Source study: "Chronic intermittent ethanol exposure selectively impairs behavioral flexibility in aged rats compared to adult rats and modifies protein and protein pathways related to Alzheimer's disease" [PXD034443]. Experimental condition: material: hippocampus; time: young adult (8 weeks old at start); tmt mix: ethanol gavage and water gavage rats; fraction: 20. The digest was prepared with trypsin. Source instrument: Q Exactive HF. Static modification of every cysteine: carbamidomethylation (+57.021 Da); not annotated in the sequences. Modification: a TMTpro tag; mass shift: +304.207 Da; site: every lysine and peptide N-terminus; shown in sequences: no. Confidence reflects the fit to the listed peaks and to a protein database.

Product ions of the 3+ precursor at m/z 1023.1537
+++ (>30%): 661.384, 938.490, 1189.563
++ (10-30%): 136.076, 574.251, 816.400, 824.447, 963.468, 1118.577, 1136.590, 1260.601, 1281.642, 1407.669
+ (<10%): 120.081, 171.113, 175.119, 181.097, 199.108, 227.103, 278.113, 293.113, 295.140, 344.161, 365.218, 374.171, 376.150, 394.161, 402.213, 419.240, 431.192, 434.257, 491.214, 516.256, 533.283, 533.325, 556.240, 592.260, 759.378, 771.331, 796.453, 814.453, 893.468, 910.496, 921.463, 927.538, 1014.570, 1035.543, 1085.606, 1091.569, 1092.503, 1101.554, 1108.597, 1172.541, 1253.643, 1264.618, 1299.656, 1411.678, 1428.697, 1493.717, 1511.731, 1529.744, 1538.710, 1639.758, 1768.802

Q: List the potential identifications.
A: EVQYNPTYETMFAPEFGPENPFR
Assignment confidence: very strong
Alternative assignments: none found

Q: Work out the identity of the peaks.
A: immonium F = 120.081, immonium Y = 136.076, internal PT-CO = 171.113, y1 = 175.119, internal PT-H2O = 181.097, internal PT = 199.108, internal PE = 227.103, internal YN = 278.113, internal YE = 293.113, internal PEF = 374.171, internal TYE-H2O = 376.150, internal TYE = 394.161, y3-NH3 = 402.213, y3 = 419.240, internal PEFG = 431.192, b1 = 434.257, internal PTYE = 491.214, y4-NH3 = 516.256, y4 = 533.283, b2 = 533.325, internal PTYET = 592.260, b3 = 661.384, y6 = 759.378, a4 = 796.453, y7 = 816.400, b4 = 824.447, a5 = 910.496, b5-NH3 = 921.463, b5 = 938.490, y8 = 963.468, b6 = 1035.543, y9 = 1092.503, a7 = 1108.597, b7-H2O = 1118.577, b7 = 1136.590, y10-NH3 = 1172.541, y10 = 1189.563, y11 = 1260.601, b8-H2O = 1281.642, b8 = 1299.656, y12 = 1407.669, b9-NH3 = 1411.678, b9 = 1428.697, b10-H2O = 1511.731, b10 = 1529.744, y13 = 1538.710, y14 = 1639.758, y15 = 1768.802

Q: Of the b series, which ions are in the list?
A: b1, b2, b3, b4, b5, b6, b7, b8, b9 and b10.

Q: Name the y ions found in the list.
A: y1, y3, y4, y6, y7, y8, y9, y10, y11, y12, y13, y14 and y15.

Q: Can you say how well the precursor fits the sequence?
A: The expected m/z is 1023.1537, making the error 0.0 ppm.

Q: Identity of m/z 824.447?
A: Identity of m/z 824.447: b4 - the first 4 residues (EVQY), charge 1+.